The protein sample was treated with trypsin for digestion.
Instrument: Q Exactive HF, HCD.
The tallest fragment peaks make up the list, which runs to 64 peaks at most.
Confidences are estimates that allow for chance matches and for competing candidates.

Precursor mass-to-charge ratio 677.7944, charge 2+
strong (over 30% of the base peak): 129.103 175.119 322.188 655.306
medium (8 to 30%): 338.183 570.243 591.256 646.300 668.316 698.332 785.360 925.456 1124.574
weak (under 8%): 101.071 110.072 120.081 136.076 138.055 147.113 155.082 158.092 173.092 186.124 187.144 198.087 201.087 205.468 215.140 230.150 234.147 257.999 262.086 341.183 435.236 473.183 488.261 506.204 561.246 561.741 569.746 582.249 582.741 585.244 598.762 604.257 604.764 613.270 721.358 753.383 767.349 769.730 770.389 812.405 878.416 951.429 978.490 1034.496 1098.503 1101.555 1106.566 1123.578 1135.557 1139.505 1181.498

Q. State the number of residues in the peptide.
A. 11 residues long.

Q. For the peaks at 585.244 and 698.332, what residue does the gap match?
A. A difference of 113.088 is observed; it matches leucine or isoleucine (L/I), residue mass 113.084.

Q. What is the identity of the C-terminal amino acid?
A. Arginine (R).

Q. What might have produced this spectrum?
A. NM[Oxidation]SVHLSPC[Trioxidation]FR (90%)

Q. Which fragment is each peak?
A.
110.072  imm. H
120.081  imm. F
158.092  y1-NH3
175.119  y1
198.087  b2-CH4SO
262.086  b2
322.188  y2
338.183  internal-HLS
435.236  internal-HLSP
473.183  y3
570.243  y4
585.244  b5
698.332  b6
767.349  b7-H2O
785.360  b7

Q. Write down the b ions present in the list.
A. b2, b5, b6 and b7.

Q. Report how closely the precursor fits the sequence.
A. The mass error is -4.7 ppm, as the calculated m/z is 677.7976.

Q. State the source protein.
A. Small ribosomal subunit protein uS17 (RPS11, P62280), residues 108 to 118.

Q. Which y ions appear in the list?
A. y1, y2, y3 and y4.